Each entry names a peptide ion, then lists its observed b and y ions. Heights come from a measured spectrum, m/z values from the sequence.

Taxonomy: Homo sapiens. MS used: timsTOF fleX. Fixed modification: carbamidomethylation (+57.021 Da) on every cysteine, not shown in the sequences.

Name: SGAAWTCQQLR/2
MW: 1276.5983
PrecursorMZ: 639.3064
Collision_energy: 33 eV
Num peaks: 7
574.2620 250 b6
805.3985 280 y6
862.3512 270 b8
990.4098 360 b9
991.4778 999 y7
1062.5149 410 y8
1133.5520 500 y9

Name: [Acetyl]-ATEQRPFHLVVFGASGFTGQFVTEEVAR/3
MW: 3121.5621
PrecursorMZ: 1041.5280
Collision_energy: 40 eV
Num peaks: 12
799.8941 841 y15++
841.9361 999 b15++
870.4468 329 b16++
872.4261 342 b7
943.9810 697 b17++
950.4942 355 y8
951.4733 329 y18++
994.5049 657 b18++
1009.4850 131 b8
1023.0156 894 b19++
1087.0449 736 b20++
1135.5742 145 y10

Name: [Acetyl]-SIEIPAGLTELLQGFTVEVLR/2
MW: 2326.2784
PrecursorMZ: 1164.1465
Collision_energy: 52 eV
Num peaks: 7
863.4985 826 y7
920.5200 999 y8
924.5037 271 b9
1048.5786 938 y9
1053.5463 136 b10
1161.6626 271 y10
1274.7467 629 y11